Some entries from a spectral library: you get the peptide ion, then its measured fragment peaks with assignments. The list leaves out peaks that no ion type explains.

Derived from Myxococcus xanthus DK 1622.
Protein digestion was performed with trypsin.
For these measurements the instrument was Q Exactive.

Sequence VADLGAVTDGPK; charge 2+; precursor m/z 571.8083
84.082, 30 [Imm-K-NH3]
86.097, 99 [Imm-L/I]
129.102, 54 [y1-H2O+]
130.086, 16 [y1-NH3+]
143.118, 49 [a2+]
147.113, 31 [y1+]
155.081, 10 [int GP]
171.113, 59 [b2+]
173.129, 14 [int VT-CO]
183.113, 10 [int VT-H2O]
201.124, 33 [int VT]
226.156, 9 [y2-H2O+]
229.118, 5 [int DL]
242.150, 20 [int LGA]
244.166, 19 [y2+]
270.109, 11 [int DGP]
286.140, 100 [b3+]
301.187, 60 [y3+]
357.177, 4 [int ADLG]
416.213, 27 [y4+]
456.249, 5 [b5+]
517.262, 23 [y5+]
616.329, 18 [y6+]
687.362, 16 [y7+]
726.376, 12 [y8-H2O+]
727.355, 11 [y8-NH3+]
744.387, 66 [y8+]
972.499, 18 [y10+]
Certainty: 99%

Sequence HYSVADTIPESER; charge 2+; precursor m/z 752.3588
110.072, 88 [Imm-H]
175.119, 23 [y1+]
273.134, 73 [a2+]
301.130, 100 [b2+]
388.162, 16 [b3+]
391.193, 5 [y3+]
469.216, 7 [b4-H2O+]
600.265, 5 [y5-NH3+]
617.291, 22 [y5+]
673.296, 6 [b6+]
743.356, 16 [precursor-H2O++]
831.419, 28 [y7+]
946.443, 16 [y8+]
1017.481, 32 [y9+]
1116.545, 19 [y10+]
1185.582, 7 [y11-H2O+]
1203.584, 73 [y11+]
1366.644, 21 [y12+]
Certainty: 99%